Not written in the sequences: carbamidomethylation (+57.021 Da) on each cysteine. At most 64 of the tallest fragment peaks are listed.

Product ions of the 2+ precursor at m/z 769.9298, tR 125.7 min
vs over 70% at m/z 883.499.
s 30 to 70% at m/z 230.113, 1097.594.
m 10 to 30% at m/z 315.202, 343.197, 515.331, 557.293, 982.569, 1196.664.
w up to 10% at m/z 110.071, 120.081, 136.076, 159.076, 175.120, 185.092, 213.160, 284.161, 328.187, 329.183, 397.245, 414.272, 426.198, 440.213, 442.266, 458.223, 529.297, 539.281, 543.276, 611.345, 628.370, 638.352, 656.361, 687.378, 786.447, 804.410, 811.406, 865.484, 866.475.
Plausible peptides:
1. TGAIVDVPVGDGLLGR 0.99
Formula: C67H115N19O22
Theoretical neutral mass: 1537.8464 Da
Precursor mass error: -0.9 ppm
Protein: ATP synthase subunit alpha, mitochondrial (atp-1, Q9XXK1)
Taxon: Caenorhabditis elegans
Residues whose order the peaks leave open: T1-G2, G10-D11, G12-G15
Ion assignments: y1 at 175.12, y5 at 515.33, y7 at 687.38, y8 at 786.45, y9 at 883.50, y10 at 982.57, y11 at 1097.59, y12 at 1196.66, b2 at 159.08, b3 at 230.11, b4 at 343.20, b5 at 442.27, b6 at 557.29, b7 at 656.36, y9-H2O at 865.48, y9-NH3 at 866.48, b6-H2O at 539.28, b7-H2O at 638.35, a4 at 315.20, a5 at 414.27, a6 at 529.30, a7 at 628.37, int IV at 213.16, int IVD at 328.19, int PVGDG at 426.20

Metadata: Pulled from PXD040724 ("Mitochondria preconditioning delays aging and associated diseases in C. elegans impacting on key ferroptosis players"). Species sampled: Caenorhabditis elegans. The study asks whether mild iron depletion, through frataxin silencing or the iron chelator bipyridine, protects C. elegans against hypoxia-, age- and proteotoxicity-induced neuromuscular decline, possibly by counteracting ferroptosis. Proteomics of worm lysates was used to examine the mechanism. Sample conditions: material: whole worms; extract: tryptic digest of worm lysate. Protease used: trypsin. Data acquired on Q Exactive.